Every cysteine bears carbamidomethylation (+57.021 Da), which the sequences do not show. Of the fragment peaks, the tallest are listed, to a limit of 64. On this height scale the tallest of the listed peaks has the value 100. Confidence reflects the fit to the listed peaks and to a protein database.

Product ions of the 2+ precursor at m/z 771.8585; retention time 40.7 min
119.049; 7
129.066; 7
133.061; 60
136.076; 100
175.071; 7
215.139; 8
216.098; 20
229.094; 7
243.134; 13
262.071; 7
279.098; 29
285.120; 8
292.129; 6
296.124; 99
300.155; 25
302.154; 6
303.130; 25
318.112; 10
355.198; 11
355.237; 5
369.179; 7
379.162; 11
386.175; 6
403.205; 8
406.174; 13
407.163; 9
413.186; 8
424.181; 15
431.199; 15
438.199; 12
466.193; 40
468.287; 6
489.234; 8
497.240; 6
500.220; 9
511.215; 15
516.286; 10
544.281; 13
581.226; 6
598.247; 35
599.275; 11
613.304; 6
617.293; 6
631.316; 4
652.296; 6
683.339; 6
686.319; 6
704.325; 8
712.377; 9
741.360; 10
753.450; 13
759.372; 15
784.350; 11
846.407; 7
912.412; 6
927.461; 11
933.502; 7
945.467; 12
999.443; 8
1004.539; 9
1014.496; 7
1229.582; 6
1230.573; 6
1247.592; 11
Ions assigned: y1+ +N = 133.06, y2+ +Y = 296.12, y3+ +Q = 424.18, y4+ +S = 511.22, y5+ +S = 598.25, y7+ +SV = 784.35, y8+ +Q = 912.41, y9+ +S = 999.44, b2+ +LE = 243.13, b3+ +G = 300.16, b4+ +M = 431.20, b5+ +L = 544.28, b6+ +S = 631.32, b7+ +Q = 759.37, b8+ +S = 846.41, b9+ +V = 945.47, b12+ +SSQ = 1247.59, y2-NH3+ = 279.10, y3-H2O+ = 406.17, y3-NH3+ = 407.16, y5-NH3+ = 581.23, b4-H2O+ = 413.19, b6-H2O+ = 613.30, b7-H2O+ = 741.36, b9-H2O+ = 927.46, b10-H2O+ = 1014.50, b12-H2O+ = 1229.58, b12-NH3+ = 1230.57, a2+ = 215.14, a5+ = 516.29, internal SS = 175.07, internal SQ = 216.10, internal SQS-H2O = 285.12, internal QY = 292.13, internal GML = 302.15, internal SQS = 303.13, internal EGM = 318.11, internal SQY = 379.16, internal SSQY = 466.19, imm Y = 136.08
Peptide candidates: {"LEGMLSQSVSSQYN": 0.99}
Modifications: none
Theoretical neutral mass: 1541.7032 Da
Precursor error: -0.5 ppm
Intensity explained: 80%
Bond coverage: 12 of 13
Order not fixed by the main ion series: L1-E2

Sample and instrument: Sampled organism(s): Homo sapiens. Fragmentation by HCD.